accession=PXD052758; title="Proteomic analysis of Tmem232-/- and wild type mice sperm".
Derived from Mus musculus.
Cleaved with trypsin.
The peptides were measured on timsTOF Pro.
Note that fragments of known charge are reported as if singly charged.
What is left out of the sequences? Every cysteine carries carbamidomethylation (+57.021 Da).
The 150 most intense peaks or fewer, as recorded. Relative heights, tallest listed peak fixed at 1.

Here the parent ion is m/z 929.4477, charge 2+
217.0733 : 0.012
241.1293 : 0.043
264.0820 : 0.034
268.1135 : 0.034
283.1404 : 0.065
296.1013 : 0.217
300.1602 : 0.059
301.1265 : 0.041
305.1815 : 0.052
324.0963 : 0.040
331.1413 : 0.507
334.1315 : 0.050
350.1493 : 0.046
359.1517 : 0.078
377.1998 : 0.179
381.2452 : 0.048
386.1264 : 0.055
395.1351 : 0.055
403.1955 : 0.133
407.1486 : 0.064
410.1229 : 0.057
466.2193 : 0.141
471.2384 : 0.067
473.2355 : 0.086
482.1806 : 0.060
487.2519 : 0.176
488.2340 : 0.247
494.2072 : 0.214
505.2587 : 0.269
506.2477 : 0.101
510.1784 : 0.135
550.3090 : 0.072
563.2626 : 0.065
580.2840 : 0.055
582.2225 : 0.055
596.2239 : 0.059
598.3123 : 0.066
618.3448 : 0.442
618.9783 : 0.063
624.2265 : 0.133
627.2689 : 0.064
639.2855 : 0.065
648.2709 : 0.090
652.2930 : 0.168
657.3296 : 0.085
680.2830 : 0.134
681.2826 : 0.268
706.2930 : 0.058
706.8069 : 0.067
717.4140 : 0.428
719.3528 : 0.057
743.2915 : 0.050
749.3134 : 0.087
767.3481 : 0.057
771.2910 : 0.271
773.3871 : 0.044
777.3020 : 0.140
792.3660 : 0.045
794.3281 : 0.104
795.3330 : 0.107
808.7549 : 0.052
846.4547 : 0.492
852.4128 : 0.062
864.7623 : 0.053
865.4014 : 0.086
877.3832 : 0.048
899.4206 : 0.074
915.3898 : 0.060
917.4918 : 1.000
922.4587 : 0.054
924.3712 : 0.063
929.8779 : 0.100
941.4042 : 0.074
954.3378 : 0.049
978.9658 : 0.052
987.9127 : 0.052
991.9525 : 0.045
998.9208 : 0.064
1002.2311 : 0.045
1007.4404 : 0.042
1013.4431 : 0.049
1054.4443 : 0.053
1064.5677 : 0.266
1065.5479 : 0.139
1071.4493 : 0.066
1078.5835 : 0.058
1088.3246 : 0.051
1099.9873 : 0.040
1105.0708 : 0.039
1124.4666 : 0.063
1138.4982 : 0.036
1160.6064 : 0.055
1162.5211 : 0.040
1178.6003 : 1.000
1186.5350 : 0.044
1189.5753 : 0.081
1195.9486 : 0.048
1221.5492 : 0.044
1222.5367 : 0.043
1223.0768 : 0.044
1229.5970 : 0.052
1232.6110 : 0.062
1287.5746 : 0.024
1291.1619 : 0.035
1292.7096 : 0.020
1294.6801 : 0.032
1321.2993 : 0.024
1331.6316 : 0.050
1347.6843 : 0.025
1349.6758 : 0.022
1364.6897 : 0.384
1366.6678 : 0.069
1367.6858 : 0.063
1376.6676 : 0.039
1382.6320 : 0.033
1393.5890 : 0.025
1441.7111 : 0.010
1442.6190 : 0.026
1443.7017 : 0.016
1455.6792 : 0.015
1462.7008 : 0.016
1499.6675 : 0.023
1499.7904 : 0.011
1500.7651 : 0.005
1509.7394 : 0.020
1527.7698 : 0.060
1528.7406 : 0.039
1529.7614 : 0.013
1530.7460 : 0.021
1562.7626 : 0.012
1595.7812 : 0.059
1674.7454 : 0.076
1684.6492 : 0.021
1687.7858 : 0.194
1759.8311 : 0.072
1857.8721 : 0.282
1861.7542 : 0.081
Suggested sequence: AVCYWNFAEVIQTEK, 99%
Molecular formula: C85H124N20O25S | Theoretical neutral mass: 1856.8767 Da | Mass error: +2.2 ppm | Backbone bonds with an ion: 11 of 14 | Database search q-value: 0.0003 | From protein: A disintegrin and metallopeptidase domain 3 (Adam3, F8VQ03) | Protein positions: 550-564 | Organism: Mus musculus | Order not fixed by the main ion series: A1-V2, T13-K15
Annotated peaks:
internal WN	301.1265
b3+	331.1413
internal YW	350.1493
y3+	377.1998
y4-H2O+	487.2519
y4-NH3+	488.2340
b4+	494.2072
y4+	505.2587
internal CYW	510.1784
y5+	618.3448
internal CYWN	624.2265
a5+	652.2930
b5+	680.2830
y6+	717.4140
b6-NH3+	777.3020
b6+	794.3281
b6+ M+1	795.3330
y7+	846.4547
y8+	917.4918
b7-NH3+	924.3712
b7+	941.4042
y9+	1064.5677
b9-NH3+	1124.4666
y10-H2O+	1160.6064
y10+	1178.6003
b10-H2O+	1222.5367
y11+	1364.6897
y12-H2O+	1509.7394
y12+	1527.7698
y13+	1687.7858
parent+	1857.8721